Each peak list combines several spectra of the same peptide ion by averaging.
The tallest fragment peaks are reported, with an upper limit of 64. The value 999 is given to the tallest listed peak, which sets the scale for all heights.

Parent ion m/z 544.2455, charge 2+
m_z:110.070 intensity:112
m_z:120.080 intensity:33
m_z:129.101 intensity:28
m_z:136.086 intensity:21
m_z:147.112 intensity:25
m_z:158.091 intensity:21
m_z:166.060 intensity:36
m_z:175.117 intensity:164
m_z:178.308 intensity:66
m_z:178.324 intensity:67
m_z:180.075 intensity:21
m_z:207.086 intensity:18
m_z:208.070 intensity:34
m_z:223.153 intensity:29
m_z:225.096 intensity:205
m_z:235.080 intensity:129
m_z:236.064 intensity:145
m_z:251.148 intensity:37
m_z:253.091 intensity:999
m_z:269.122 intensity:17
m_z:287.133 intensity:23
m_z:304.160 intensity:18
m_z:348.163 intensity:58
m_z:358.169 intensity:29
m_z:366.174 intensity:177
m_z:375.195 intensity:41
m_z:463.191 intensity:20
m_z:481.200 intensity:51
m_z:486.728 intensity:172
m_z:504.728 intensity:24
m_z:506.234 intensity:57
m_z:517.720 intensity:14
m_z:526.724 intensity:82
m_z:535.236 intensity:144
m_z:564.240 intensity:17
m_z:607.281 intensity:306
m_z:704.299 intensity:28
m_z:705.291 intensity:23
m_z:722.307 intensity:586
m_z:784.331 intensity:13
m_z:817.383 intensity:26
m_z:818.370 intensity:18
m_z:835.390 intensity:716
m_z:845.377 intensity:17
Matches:
#1 DHLDTMAER [99%]
Modifications: none
Elemental formula: C43H70N14O17S
Matched intensity: 86%
Bond coverage: 8 of 8
Source protein: DNA protection during starvation protein (dps, P0ABT2)
Residues: 75-83
Order not fixed by the main ion series: none
Labelled peaks: 175.117: y1; 304.160: y2; 375.195: y3; 506.234: y4; 607.281: y5; 722.307: y6; 835.390: y7; 486.728: y8^2; 253.091: b2; 366.174: b3; 481.200: b4; 158.091: y1-NH3; 287.133: y2-NH3; 358.169: y3-NH3; 704.299: y6-H2O; 817.383: y7-H2O; 818.370: y7-NH3; 235.080: b2-H2O; 348.163: b3-H2O; 463.191: b4-H2O; 564.240: b5-H2O; 225.096: a2; 535.236: precursor-H2O^2; 223.153: HL-CO internal; 251.148: HL internal; 110.070: immonium H; 705.291: y6-H2O M+1

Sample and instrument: Organism of origin: Escherichia coli. The data were collected using HCD fragmentation.